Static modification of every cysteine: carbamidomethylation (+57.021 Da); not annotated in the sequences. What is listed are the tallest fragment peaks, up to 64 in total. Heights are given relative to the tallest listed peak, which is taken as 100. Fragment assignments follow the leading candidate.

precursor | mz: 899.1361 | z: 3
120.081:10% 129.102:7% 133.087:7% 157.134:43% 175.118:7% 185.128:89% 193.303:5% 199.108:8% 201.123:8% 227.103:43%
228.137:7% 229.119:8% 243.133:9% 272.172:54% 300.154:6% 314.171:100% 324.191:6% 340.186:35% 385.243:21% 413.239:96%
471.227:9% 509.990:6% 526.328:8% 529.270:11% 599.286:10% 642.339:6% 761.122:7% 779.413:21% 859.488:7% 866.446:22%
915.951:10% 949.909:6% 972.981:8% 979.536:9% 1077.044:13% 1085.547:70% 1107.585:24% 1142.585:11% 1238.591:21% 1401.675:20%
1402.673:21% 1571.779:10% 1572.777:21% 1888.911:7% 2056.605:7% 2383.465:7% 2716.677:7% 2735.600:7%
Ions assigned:
- a2, 157.13
- y1, 175.12
- b2, 185.13
- PE-CO internal, 199.11
- LS internal, 201.12
- PE internal, 227.10
- EV internal, 229.12
- LE internal, 243.13
- y2, 272.17
- b3, 314.17
- IPE internal, 340.19
- a4, 385.24
- b4, 413.24
- PEIM internal, 471.23
- b5, 526.33
- y4, 529.27
- PEIMQ internal, 599.29
- y6, 779.41
- y7, 866.45
- y15(2+), 915.95
- y8, 979.54
- y18-NH3(2+), 1077.04
- y18(2+), 1085.55
- y9, 1107.59
- y11, 1401.68
- y11 iso1, 1402.67
- y13, 1571.78
Ranked matches:
1) ALEVIPEIMQGIYMQLSHIQEPR (99%)
Explained intensity: 82%
Bonds covered: 14 of 22
Organism: Homo sapiens

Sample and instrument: Species of origin: Homo sapiens. The proteins underwent trypsin digestion. Note that fragmentation was by HCD.